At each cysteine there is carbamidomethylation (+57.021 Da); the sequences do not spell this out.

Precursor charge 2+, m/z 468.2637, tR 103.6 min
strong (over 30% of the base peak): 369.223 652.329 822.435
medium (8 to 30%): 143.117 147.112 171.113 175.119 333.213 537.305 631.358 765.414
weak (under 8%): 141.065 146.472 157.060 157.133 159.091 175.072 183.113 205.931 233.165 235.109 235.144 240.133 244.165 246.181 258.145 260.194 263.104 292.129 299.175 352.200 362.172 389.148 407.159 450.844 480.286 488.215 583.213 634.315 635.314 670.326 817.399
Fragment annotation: 147.112 -> y1 +K; 246.181 -> y2 +V; 333.213 -> y3 +S; 480.286 -> y4 +F; 537.305 -> y5 +G; 652.329 -> y6 +D; 765.414 -> y7 +L; 822.435 -> y8 +G; 171.113 -> b2 +LG; 634.315 -> y6-H2O; 143.117 -> a2; 235.109 -> int FS; 292.129 -> int GFS; 407.159 -> int DGFS
Interpretation: LGLDGFSVK [confident]
PTMs: none
Calculated mass: 934.5124 Da
Precursor mass error: +0.5 ppm
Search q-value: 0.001
Precursor neutral mass: 934.513 Da
Stretches of unproven order: none

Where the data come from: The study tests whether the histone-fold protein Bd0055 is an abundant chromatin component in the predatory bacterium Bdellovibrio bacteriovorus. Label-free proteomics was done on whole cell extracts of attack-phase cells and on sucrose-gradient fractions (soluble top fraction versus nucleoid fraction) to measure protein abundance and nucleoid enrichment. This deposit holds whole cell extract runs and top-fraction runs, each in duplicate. The sample was digested using trypsin. The peptide ions were fragmented by HCD.